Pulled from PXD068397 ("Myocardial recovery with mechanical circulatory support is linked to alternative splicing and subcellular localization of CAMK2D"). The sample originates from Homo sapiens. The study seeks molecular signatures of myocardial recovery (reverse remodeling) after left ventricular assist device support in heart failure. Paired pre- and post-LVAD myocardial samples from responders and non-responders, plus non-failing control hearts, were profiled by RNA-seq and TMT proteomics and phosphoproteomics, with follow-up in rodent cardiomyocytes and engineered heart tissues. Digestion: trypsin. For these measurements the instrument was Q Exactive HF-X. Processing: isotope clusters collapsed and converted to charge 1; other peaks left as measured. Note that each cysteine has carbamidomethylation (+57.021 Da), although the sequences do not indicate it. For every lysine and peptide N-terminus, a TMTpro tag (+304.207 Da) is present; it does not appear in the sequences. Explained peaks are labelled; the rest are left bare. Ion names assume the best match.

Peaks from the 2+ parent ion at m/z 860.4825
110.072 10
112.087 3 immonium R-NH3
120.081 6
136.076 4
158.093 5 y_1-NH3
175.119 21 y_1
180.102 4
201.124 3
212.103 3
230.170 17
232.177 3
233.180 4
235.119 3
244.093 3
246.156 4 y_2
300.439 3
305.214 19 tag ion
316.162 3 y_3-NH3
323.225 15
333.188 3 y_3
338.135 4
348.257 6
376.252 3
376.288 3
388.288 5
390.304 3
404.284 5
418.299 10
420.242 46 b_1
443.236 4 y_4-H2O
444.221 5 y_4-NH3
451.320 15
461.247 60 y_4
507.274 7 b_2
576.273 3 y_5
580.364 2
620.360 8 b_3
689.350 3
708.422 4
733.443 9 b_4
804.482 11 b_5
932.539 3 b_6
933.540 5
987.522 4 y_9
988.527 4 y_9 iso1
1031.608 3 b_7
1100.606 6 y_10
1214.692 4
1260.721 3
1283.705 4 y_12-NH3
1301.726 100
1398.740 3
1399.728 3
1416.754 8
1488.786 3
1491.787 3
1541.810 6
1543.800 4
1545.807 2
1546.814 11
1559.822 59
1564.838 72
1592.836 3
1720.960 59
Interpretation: N[Deamidated]SILAQVLDQSAR (confident, 99%)
Modifications: deamidation on N1
Chemical formula: C67[13C]7H127N19[15N]2O25
Backbone bonds with an ion: 12 of 12
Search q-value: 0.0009
From protein: Programmed cell death protein 5 (PDCD5, O14737)
Order taken from the database: none